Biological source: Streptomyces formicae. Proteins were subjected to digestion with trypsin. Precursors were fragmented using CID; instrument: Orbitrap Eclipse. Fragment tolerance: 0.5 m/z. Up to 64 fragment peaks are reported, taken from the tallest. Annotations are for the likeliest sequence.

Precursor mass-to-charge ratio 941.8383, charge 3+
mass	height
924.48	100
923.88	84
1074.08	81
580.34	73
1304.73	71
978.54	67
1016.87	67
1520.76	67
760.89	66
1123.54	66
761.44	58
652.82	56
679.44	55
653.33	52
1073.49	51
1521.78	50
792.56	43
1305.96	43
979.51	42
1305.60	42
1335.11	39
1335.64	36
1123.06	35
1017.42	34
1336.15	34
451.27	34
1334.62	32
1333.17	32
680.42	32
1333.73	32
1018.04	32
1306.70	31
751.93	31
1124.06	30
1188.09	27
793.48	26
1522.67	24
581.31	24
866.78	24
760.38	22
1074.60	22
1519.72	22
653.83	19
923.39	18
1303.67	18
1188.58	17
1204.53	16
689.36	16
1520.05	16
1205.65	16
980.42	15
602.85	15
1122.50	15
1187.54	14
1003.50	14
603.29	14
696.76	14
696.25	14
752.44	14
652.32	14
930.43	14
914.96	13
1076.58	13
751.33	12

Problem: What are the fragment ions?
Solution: 451.27 (y1), 580.34 (y2), 679.44 (y3), 792.56 (y4), 978.54 (y6), 1304.73 (y9), 652.82 (y9²⁺), 1520.76 (y11), 689.36 (b3), 1204.53 (b7), 602.85 (b7²⁺), 1303.67 (b8), 652.32 (b8²⁺), 696.25 (b9²⁺), 1519.72 (b10), 760.38 (b10²⁺), 923.88 (b13²⁺), 1016.87 (b15²⁺), 1073.49 (b16²⁺), 1123.06 (b17²⁺), 1076.58 (y7-NH3), 914.96 (b13-NH3²⁺ or b13-H2O²⁺), 1187.54 (b18²⁺ or b7-NH3), 581.31 (y2 M+1), 680.42 (y3 M+1), 793.48 (y4 M+1), 979.51 (y6 M+1), 1305.60 (y9 M+1), 1521.78 (y11 M+1)

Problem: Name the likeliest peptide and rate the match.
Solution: (tmtpro)-IRDC(cam)LLEVSEPNDGELVEK(tmtpro) (near certain)

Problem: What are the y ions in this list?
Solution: y1, y2, y3, y4, y6, y9 and y11.

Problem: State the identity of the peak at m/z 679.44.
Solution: The peak at m/z 679.44 is assigned to y3, which represents the last 3 residues (VEK), charge 1+.

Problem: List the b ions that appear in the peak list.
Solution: b3, b7, b8, b9, b10, b13, b15, b16 and b17.

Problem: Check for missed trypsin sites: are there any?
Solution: Cleavage was missed after R2, for a total of 1.